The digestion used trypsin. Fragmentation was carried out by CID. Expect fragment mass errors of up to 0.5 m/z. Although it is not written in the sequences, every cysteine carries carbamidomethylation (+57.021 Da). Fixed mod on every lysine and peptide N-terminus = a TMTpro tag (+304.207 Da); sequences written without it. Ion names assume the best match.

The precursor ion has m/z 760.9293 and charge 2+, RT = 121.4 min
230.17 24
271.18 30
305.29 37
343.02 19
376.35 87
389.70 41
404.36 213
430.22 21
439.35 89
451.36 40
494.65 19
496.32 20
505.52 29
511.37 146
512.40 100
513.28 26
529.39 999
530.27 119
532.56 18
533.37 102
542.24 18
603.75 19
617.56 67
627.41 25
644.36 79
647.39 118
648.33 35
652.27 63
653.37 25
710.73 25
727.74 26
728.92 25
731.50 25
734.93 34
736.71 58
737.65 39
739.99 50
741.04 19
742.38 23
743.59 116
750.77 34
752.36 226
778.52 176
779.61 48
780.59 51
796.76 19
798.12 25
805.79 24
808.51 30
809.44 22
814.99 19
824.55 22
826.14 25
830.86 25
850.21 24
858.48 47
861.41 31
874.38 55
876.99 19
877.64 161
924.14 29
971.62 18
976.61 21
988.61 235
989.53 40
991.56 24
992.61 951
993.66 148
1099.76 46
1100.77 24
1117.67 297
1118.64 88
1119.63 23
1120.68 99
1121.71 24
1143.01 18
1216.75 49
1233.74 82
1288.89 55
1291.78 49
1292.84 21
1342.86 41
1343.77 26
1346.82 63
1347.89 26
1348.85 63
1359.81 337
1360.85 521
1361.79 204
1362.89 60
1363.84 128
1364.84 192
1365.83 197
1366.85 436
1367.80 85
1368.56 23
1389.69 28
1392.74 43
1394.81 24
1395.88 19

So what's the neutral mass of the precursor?
With 1.00728 as the proton mass, (m/z − 1.00728) × 2 = 1519.844 Da.

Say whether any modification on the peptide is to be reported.
None to report.

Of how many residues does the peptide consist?
It contains 10 residues.

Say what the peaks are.
271.18,y2-NH3
376.35,a1
404.36,b1
505.52,a2
511.37,y4-H2O
529.39,y4
530.27,y4 isotope
533.37,b2
627.41,y5-NH3
647.39,b3
648.33,b3 isotope
743.59,y6
778.52,b4
779.61,b4 isotope
877.64,b5
971.62,y8-NH3
988.61,y8
989.53,y8 isotope
992.61,b6
993.66,b6 isotope
1117.67,y9
1118.64,y9 isotope
1120.68,b7
1121.71,b7 isotope
1216.75,b8-NH3
1233.74,b8
1346.82,b9
1347.89,b9 isotope

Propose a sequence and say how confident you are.
VENMVDQLLR
Confidence: 99%

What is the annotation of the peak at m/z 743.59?
What appears at m/z 743.59 is y6, namely the last 6 residues (VDQLLR), charge 1+.